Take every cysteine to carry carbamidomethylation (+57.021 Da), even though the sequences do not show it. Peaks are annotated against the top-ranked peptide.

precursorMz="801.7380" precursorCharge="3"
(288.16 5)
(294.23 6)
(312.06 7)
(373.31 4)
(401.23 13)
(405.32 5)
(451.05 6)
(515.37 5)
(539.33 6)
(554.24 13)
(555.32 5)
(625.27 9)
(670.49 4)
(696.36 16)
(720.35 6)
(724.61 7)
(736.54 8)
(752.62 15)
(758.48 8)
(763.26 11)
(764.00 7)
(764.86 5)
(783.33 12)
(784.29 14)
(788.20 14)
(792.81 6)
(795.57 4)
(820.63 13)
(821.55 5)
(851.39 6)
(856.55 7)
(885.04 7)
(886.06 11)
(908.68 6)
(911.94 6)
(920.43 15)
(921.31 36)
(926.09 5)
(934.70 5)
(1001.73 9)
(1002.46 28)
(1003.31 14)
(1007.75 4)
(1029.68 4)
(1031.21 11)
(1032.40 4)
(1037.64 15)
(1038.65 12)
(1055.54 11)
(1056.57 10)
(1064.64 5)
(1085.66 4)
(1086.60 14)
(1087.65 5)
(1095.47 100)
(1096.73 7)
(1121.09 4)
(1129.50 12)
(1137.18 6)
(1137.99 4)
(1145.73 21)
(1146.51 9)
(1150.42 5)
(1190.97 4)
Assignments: nothing assigned
Likeliest peptide: no peptide assigned
Observed mass: 2402.192 Da

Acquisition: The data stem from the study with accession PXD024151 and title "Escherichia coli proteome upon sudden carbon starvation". The specimen is from Escherichia coli. Sample conditions: material: cells. Enzyme: trypsin. The instrument was LTQ Orbitrap Elite, and the fragmentation method was CID. Fragment m/z values are accurate only to about 0.5.